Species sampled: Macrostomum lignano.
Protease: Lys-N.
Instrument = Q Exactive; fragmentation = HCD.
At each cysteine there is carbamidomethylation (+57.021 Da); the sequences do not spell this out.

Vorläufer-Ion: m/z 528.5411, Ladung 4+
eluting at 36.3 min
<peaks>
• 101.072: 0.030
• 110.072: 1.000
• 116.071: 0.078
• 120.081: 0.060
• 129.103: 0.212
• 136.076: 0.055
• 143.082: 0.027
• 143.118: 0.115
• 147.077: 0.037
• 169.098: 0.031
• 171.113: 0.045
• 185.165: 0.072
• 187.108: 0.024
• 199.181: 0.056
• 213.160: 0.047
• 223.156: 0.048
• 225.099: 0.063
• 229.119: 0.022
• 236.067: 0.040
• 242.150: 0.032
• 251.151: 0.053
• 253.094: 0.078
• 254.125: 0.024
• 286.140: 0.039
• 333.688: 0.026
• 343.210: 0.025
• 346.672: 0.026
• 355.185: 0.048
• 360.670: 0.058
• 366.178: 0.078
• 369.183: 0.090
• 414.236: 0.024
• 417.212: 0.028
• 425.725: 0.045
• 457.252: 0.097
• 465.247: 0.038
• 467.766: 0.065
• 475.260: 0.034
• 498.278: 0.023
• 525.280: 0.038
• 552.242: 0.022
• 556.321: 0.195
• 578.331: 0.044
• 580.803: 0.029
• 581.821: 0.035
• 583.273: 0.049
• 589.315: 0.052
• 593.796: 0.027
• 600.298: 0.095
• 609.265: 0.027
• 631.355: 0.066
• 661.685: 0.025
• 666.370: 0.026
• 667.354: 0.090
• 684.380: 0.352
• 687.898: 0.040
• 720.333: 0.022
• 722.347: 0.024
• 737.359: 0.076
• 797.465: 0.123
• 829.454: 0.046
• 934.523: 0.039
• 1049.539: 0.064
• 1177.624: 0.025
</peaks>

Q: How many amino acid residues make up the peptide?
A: Length: 19 residues.

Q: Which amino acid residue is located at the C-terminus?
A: Proline (P).

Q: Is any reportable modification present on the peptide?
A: No reportable modification.

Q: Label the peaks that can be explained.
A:
m/z 101.072: immonium Q
m/z 110.072: immonium H
m/z 116.071: y1
m/z 143.118: internal-GL-CO
m/z 169.098: b2-NH3
m/z 171.113: internal-GL
m/z 185.165: internal-LV-CO
m/z 187.108: y2
m/z 213.160: internal-LV
m/z 223.156: internal-HL-CO
m/z 225.099: internal-DH-CO
m/z 229.119: internal-LD
m/z 242.150: internal-IQ
m/z 251.151: internal-HL
m/z 253.094: internal-DH
m/z 286.140: internal-GLD
m/z 343.210: y3
m/z 360.670: b7-NH3^2
m/z 366.178: internal-DHL
m/z 369.183: b7^2
m/z 414.236: b4
m/z 417.212: b8-NH3^2
m/z 425.725: b8^2
m/z 457.252: y4
m/z 465.247: internal-DHLV
m/z 467.766: y8^2
m/z 475.260: b9^2
m/z 498.278: internal-QVNR
m/z 525.280: y9^2
m/z 556.321: y5
m/z 580.803: b11-NH3^2
m/z 581.821: y10^2
m/z 583.273: b6-NH3
m/z 589.315: b11^2
m/z 600.298: b6
m/z 631.355: y11^2
m/z 661.685: y18^3
m/z 667.354: y6-NH3
m/z 684.380: y6
m/z 687.898: y12^2
m/z 720.333: b7-NH3
m/z 737.359: b7
m/z 797.465: y7
m/z 934.523: y8
m/z 1177.624: b11

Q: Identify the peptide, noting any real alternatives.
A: KGLDADHLVIDHIQVNRAP [confident, 99%]

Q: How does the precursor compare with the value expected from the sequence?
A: The mass error is +3.3 ppm, as the calculated m/z is 528.5394.